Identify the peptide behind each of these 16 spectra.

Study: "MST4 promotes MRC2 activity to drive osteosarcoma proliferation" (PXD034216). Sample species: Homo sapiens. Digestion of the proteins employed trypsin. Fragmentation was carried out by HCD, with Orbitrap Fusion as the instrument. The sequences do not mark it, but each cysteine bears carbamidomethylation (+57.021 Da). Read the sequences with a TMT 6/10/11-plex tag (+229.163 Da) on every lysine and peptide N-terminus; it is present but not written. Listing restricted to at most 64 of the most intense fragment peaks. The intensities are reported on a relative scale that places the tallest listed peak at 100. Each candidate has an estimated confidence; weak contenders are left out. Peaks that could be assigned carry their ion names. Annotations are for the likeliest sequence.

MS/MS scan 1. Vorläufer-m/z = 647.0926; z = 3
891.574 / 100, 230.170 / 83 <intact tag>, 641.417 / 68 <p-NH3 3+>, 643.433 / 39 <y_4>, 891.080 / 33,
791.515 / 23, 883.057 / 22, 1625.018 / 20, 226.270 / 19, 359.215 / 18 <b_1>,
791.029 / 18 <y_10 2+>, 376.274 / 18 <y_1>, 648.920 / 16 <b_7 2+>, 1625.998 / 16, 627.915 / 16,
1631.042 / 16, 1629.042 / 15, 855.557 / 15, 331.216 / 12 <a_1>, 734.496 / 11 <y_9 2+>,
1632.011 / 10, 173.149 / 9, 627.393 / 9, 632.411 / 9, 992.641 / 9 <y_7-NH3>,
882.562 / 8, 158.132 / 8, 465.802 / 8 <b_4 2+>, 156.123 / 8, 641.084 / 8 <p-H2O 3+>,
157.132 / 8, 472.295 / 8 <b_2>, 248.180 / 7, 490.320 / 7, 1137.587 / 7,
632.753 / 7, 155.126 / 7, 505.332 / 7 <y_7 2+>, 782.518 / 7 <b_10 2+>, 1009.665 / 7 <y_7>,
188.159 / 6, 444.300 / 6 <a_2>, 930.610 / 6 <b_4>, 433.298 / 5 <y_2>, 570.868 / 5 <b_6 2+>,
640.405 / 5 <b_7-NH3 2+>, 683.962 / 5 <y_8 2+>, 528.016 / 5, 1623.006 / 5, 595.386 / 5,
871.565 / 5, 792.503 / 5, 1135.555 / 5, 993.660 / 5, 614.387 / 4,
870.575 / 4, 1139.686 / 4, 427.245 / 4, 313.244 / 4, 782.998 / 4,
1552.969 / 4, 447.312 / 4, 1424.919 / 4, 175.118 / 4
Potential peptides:
* EITKPLRPLGK (secure)

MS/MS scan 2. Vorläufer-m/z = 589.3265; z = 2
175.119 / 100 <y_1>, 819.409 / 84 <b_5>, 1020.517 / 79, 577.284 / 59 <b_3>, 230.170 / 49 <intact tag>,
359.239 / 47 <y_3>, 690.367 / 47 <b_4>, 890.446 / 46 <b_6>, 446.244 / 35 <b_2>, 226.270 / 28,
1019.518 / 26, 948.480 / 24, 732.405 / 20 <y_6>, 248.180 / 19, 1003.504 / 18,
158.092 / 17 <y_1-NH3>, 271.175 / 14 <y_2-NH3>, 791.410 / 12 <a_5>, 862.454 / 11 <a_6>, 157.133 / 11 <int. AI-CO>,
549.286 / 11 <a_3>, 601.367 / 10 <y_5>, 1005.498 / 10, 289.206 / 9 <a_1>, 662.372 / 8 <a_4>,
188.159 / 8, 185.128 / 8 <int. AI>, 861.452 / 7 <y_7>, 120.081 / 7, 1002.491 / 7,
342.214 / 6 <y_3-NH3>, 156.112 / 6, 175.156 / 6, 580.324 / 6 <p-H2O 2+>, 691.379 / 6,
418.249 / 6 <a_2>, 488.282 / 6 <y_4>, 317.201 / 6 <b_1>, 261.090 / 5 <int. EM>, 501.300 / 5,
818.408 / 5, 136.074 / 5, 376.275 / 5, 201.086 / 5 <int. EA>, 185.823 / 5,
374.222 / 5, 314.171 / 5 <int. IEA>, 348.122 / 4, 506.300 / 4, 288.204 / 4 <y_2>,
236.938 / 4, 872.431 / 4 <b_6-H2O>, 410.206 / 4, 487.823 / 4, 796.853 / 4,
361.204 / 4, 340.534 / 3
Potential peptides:
* SEMIEAIR (secure)

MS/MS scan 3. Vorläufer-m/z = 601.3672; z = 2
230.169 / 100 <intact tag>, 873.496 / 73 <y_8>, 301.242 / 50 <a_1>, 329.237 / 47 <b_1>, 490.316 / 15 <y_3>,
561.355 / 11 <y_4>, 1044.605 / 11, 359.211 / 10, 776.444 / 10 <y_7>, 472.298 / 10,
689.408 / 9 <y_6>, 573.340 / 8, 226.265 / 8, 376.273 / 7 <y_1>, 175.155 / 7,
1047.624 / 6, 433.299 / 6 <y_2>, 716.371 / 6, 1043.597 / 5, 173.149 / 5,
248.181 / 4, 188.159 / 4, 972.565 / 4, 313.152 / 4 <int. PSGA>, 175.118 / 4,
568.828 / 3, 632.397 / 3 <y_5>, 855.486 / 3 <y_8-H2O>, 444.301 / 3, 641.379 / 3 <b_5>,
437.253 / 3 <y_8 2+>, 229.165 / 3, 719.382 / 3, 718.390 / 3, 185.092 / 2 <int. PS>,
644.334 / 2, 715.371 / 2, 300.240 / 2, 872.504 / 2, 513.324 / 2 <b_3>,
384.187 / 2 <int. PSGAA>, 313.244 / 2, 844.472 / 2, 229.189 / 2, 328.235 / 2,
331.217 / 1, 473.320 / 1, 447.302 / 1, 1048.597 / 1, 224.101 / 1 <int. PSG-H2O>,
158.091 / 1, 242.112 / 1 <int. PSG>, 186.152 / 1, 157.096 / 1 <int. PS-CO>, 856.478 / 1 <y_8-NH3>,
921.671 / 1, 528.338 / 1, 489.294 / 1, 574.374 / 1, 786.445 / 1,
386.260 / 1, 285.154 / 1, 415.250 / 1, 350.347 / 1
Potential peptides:
* VPSGAAGGK (secure)

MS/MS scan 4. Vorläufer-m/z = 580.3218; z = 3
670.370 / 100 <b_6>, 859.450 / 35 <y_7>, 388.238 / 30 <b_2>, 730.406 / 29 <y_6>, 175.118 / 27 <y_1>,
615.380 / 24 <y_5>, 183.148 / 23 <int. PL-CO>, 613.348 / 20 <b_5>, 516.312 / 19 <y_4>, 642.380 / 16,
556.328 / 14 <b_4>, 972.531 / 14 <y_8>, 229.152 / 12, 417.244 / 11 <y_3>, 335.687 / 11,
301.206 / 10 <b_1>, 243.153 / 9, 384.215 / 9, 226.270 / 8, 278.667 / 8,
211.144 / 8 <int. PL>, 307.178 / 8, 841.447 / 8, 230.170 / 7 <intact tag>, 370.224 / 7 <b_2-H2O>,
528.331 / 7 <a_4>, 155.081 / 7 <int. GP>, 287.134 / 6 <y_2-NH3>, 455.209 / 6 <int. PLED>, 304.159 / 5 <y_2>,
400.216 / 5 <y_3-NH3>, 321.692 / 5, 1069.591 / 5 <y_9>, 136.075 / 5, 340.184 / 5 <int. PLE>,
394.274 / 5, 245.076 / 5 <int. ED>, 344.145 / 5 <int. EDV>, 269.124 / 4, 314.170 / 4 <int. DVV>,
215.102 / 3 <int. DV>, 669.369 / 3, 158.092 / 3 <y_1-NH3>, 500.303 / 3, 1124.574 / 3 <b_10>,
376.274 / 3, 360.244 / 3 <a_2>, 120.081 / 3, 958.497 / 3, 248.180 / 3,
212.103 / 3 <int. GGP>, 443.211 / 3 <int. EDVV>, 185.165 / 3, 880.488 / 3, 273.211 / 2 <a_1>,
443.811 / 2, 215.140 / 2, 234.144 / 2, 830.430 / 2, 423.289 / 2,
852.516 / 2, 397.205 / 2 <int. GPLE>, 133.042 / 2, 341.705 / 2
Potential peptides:
* ASPAGGPLEDVVIER (secure)

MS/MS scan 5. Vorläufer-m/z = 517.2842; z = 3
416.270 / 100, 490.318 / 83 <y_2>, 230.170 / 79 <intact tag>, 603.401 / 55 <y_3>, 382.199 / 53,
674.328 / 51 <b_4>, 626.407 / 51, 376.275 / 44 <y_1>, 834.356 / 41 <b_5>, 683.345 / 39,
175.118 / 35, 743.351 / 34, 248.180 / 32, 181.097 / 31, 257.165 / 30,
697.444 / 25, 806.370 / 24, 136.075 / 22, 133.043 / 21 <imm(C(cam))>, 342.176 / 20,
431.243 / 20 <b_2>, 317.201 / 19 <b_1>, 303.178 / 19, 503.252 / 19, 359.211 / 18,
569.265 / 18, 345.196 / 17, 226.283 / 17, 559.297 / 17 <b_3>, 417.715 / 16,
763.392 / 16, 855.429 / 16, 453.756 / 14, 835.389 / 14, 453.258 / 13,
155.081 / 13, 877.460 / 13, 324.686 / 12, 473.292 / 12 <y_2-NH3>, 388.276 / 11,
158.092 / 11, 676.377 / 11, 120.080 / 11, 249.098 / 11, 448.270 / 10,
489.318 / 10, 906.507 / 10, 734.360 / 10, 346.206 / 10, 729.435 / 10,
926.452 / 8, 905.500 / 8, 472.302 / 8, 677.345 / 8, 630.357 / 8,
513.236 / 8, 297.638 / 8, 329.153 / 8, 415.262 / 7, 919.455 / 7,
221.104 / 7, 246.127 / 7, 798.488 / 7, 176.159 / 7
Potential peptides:
* SNQDCIINK (secure)

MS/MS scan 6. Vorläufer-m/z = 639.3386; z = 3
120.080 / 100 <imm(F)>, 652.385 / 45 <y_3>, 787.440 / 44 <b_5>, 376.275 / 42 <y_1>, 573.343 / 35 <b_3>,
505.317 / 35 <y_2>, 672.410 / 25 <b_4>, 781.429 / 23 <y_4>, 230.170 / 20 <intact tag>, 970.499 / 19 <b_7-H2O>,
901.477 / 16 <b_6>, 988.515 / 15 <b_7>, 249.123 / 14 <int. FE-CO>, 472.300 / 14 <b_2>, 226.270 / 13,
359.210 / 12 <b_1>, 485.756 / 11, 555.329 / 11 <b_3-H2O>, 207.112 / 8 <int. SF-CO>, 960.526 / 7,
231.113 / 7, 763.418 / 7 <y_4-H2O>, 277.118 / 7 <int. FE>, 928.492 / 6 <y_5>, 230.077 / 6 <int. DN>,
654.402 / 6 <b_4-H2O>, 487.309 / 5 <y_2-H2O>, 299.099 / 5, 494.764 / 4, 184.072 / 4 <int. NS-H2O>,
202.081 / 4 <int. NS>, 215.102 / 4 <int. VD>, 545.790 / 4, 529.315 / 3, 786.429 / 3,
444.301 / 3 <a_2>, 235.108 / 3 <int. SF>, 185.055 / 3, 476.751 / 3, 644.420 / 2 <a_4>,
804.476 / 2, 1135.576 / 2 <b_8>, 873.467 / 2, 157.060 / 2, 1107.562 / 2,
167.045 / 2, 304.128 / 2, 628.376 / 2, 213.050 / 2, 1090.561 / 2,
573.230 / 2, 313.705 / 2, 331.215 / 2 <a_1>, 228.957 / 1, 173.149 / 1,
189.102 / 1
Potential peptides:
* ELTVDNSFEFEK (secure)

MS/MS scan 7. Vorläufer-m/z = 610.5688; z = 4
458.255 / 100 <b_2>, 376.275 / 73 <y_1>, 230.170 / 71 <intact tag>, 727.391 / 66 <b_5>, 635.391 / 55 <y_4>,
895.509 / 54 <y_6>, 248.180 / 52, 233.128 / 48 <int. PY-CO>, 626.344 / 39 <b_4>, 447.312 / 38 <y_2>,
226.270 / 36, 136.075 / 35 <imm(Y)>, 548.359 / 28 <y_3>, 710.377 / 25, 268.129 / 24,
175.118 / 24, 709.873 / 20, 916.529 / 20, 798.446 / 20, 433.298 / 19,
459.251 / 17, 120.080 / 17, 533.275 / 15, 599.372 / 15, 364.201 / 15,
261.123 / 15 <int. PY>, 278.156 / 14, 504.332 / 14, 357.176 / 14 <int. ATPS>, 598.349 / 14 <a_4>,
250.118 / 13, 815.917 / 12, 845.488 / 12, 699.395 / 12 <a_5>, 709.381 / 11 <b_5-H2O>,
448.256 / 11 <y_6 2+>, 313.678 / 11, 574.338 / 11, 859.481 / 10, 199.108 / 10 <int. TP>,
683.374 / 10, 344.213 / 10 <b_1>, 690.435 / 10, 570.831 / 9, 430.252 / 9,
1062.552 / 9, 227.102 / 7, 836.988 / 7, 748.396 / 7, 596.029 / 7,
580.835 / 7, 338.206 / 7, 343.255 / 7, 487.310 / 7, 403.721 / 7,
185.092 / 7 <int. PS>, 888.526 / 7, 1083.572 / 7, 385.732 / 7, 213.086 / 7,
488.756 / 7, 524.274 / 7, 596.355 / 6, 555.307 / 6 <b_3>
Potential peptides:
* NNPATPSTAMGSSVPYSTAK (secure)

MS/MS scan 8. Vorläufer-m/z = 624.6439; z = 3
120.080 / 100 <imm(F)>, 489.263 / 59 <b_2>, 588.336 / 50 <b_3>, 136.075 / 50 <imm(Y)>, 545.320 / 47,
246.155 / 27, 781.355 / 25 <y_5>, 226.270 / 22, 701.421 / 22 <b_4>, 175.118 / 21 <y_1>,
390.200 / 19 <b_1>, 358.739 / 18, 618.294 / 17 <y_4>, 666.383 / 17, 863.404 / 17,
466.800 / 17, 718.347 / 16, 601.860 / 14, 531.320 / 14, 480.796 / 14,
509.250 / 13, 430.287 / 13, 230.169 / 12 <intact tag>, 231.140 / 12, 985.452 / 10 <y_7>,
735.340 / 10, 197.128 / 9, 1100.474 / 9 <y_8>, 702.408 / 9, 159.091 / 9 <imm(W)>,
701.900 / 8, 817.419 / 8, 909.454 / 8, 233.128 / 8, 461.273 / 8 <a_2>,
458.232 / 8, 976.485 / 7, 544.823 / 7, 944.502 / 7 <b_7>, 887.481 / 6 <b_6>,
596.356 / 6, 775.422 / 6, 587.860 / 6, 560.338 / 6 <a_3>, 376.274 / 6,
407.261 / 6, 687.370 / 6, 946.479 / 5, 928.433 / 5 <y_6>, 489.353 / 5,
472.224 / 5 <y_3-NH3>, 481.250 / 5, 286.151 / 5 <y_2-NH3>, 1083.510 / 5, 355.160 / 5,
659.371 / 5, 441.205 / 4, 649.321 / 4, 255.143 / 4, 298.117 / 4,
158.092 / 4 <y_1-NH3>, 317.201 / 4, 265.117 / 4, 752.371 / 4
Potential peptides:
* CVVLADGFYEWQR (probable)

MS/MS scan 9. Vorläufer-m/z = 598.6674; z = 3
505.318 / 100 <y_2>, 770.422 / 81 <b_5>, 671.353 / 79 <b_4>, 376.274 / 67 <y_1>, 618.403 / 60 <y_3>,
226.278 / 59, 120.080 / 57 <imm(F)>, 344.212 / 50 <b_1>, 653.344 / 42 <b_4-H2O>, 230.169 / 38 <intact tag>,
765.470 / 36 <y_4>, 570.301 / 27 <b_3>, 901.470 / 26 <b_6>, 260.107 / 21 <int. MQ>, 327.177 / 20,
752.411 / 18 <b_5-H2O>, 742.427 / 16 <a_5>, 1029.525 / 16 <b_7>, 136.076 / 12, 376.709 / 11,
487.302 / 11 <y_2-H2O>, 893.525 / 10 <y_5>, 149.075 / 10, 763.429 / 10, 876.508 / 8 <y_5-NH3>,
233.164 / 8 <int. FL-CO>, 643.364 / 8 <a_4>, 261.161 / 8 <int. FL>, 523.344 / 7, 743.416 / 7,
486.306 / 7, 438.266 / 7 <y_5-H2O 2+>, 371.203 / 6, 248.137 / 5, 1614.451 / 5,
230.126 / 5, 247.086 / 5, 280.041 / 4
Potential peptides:
* NPETVMQFLEK (secure)

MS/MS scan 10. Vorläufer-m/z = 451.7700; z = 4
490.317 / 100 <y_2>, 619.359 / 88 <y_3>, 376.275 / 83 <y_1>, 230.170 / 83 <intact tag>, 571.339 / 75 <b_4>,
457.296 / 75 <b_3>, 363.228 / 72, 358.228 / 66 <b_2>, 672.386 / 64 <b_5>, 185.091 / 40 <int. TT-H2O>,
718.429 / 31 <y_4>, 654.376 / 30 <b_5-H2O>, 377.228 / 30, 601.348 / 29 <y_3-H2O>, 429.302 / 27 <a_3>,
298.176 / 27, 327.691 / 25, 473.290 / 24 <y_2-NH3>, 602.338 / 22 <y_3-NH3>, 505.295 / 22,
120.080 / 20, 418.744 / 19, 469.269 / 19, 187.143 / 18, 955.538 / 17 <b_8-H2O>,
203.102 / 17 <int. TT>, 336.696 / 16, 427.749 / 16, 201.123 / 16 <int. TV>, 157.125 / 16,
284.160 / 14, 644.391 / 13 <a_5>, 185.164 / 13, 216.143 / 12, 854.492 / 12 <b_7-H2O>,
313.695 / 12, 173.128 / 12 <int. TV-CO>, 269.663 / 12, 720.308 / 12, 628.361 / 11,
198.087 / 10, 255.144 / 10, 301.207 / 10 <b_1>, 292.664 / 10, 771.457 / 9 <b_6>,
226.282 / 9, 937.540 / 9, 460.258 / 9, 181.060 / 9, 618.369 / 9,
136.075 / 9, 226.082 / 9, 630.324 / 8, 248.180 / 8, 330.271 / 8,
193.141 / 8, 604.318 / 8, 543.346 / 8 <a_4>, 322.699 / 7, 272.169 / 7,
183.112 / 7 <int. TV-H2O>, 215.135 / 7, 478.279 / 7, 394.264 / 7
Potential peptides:
* AGVNTVTTLVENK (secure)

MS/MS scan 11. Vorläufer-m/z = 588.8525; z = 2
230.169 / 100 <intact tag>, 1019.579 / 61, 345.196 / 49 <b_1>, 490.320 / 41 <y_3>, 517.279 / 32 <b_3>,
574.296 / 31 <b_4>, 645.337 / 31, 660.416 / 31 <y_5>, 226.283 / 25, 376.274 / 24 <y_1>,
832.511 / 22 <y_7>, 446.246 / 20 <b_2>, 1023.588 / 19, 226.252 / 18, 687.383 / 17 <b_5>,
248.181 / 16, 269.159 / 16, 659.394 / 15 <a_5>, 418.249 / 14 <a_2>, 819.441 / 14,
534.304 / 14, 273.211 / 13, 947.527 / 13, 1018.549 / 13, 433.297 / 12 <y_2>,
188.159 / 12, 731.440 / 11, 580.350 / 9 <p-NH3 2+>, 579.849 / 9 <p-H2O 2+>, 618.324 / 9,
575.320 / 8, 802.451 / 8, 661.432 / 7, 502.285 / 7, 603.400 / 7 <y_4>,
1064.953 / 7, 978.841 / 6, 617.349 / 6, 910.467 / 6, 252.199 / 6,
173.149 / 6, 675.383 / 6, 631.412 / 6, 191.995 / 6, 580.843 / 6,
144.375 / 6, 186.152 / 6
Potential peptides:
* DTAGLGGK (secure)

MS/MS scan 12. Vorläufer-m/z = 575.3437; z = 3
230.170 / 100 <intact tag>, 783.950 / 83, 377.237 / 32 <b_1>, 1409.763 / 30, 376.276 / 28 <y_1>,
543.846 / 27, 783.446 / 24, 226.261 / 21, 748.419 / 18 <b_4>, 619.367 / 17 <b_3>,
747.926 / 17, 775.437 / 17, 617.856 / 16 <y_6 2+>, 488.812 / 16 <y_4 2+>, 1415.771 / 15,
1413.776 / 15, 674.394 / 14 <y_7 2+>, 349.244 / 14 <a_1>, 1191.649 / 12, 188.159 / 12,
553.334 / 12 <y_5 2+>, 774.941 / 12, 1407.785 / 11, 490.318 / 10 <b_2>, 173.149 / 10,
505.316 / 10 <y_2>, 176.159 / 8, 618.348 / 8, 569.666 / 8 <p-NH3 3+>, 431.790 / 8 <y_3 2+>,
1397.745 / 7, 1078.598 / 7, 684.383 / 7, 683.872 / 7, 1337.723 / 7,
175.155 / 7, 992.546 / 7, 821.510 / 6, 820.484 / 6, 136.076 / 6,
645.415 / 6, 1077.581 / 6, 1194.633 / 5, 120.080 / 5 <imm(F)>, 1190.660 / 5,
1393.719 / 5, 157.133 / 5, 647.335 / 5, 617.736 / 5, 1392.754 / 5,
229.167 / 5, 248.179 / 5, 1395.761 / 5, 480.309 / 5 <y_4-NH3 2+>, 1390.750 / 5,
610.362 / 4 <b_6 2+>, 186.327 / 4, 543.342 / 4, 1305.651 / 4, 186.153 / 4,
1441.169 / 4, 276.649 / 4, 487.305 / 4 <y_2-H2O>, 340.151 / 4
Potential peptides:
* FIEENKEK (secure)

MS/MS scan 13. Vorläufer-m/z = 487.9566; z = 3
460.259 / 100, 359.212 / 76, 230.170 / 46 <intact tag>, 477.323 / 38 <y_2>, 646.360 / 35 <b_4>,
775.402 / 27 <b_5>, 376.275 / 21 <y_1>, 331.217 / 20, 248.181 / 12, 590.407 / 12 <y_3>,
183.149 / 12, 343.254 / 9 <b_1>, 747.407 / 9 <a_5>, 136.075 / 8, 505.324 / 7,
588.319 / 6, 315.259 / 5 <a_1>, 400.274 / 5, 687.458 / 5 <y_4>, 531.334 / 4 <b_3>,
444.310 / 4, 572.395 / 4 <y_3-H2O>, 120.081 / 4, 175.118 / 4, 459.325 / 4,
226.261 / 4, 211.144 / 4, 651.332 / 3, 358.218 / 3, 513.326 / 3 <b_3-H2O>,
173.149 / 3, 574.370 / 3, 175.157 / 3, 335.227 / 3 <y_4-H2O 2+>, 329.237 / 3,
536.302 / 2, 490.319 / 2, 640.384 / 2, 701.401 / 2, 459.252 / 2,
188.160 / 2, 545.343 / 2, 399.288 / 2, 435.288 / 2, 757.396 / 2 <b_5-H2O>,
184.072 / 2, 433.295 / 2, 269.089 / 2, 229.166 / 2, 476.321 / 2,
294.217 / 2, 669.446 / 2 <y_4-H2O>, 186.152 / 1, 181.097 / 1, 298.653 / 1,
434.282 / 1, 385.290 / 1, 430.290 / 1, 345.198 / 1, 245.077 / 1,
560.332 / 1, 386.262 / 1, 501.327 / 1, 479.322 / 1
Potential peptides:
* ITSDEPLTK (secure)

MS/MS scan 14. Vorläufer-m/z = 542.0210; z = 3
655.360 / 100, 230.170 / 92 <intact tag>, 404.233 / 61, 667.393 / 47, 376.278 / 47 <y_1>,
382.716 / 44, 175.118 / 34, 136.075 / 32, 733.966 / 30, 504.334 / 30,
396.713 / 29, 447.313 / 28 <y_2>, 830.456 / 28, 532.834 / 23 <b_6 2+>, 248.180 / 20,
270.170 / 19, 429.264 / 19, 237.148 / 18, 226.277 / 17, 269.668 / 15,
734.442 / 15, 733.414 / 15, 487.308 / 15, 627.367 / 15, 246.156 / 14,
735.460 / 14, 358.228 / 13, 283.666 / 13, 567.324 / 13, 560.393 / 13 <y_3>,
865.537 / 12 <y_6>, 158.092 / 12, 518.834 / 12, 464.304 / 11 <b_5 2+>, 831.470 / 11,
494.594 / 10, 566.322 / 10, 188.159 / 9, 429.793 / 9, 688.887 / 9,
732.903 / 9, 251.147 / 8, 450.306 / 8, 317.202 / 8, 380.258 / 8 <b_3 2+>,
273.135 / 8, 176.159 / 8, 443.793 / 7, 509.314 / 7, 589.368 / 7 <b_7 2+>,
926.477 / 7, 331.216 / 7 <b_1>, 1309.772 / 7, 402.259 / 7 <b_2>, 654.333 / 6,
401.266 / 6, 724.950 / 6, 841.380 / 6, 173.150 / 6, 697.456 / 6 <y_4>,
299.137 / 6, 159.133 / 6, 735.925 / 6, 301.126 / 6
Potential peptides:
* TAKPAHIAK (probable)

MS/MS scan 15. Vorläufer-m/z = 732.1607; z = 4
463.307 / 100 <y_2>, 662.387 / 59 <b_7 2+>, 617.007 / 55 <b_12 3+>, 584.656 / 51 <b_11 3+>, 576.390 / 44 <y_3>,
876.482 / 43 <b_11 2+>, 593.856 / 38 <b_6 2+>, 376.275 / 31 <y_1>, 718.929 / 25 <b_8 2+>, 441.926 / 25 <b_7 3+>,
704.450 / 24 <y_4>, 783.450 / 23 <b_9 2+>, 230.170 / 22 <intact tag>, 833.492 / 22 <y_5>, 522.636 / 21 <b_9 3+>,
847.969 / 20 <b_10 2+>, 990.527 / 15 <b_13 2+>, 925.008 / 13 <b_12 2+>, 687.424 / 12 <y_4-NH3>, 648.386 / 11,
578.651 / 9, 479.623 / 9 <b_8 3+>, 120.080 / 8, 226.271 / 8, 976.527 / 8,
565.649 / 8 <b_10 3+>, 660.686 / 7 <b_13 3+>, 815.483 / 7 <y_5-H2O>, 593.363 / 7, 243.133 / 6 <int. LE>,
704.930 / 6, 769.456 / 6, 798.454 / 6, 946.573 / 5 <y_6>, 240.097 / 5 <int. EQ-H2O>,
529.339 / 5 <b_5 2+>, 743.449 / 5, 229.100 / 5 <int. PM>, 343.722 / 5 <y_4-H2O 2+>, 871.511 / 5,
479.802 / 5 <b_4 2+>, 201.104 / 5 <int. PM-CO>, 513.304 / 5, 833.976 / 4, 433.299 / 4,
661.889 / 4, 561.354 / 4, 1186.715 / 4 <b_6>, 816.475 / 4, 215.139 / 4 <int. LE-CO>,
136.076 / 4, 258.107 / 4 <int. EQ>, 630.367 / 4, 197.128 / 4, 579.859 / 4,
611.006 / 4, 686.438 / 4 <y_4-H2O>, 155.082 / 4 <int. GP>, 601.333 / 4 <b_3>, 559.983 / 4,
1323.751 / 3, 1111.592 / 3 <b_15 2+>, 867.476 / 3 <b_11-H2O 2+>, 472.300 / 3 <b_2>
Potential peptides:
* LEEKVEHLEEGPMIEQLSK (secure)

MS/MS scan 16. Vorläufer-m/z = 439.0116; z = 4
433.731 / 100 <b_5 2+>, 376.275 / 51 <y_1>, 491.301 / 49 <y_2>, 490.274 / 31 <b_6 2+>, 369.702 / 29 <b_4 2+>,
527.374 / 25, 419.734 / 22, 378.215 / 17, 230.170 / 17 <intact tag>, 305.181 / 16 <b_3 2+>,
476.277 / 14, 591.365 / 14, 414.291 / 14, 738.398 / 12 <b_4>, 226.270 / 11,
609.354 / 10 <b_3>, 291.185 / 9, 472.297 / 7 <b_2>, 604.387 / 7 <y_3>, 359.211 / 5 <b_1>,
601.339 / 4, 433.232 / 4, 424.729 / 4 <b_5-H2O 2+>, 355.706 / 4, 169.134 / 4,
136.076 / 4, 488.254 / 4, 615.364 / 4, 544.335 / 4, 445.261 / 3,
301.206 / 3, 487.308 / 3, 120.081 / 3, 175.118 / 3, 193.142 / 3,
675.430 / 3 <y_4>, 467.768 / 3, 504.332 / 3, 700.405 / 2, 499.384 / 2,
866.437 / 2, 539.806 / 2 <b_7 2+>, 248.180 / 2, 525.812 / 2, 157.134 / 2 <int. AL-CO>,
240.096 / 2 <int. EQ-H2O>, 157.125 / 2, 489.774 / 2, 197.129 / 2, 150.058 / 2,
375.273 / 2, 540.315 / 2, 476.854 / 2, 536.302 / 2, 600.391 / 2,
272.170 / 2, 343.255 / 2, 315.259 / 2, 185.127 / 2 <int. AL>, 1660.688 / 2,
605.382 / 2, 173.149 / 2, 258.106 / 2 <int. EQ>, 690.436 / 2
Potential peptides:
* ELHEQLVALDK (secure)